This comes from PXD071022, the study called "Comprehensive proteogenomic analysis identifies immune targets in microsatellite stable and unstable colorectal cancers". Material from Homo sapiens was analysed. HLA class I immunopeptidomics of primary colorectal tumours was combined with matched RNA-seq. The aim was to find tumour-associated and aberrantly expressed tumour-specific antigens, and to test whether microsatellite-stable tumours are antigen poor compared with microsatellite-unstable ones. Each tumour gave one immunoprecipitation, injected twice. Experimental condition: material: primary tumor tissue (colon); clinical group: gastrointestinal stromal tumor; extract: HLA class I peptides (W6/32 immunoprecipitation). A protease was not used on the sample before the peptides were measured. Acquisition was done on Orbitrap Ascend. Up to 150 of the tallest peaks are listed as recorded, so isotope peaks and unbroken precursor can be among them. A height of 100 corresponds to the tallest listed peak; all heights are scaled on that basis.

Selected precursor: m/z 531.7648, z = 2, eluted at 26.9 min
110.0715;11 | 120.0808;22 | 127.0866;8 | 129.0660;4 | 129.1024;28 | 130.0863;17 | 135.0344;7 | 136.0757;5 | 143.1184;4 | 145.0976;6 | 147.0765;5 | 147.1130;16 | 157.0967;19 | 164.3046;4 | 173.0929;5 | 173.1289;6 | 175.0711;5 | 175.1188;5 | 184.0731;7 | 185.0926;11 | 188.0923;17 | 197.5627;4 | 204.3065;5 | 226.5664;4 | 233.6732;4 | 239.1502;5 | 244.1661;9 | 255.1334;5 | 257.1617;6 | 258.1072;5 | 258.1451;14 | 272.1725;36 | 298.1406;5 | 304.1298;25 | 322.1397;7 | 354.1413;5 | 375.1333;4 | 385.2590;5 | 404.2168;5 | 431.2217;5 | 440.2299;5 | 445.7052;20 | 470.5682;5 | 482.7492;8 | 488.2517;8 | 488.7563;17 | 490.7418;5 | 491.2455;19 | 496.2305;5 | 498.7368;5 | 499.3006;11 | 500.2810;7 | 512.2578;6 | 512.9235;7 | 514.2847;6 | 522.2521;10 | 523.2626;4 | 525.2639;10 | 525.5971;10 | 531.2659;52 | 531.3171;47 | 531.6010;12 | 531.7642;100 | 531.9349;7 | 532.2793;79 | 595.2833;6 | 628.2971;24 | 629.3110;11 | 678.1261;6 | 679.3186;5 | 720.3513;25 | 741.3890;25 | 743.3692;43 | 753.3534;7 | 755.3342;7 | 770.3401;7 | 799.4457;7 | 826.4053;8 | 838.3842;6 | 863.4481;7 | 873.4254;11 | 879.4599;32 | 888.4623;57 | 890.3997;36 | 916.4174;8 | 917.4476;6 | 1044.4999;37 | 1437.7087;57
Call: SSFLHSEQK - firm
Mods: none
Monoisotopic mass: 1061.5142 Da
Precursor mass error: +0.8 ppm
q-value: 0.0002
Protein match: Osteopetrosis-associated transmembrane protein 1 (OSTM1, Q86WC4)
Species: Homo sapiens
Neutral mass: 1061.515 Da
Annotated peaks: 531.7642 -> parent^2+, 888.4623 -> y7, 129.1024 -> y1-18, 741.3890 -> y6, 304.1298 -> b3-18, 628.2971 -> y5, 120.0808 -> F immonium, 491.2455 -> y4, 130.0863 -> y1-17, 147.1130 -> y1, 258.1451 -> y2-17, 110.0715 -> H immonium, 916.4174 -> b8, 488.2517 -> y8^2+, 322.1397 -> b3, 770.3401 -> b7-18, 257.1617 -> y2-18, 147.0765 -> a2, 175.0711 -> b2, 404.2168 -> y3, 354.1413 -> internal HSE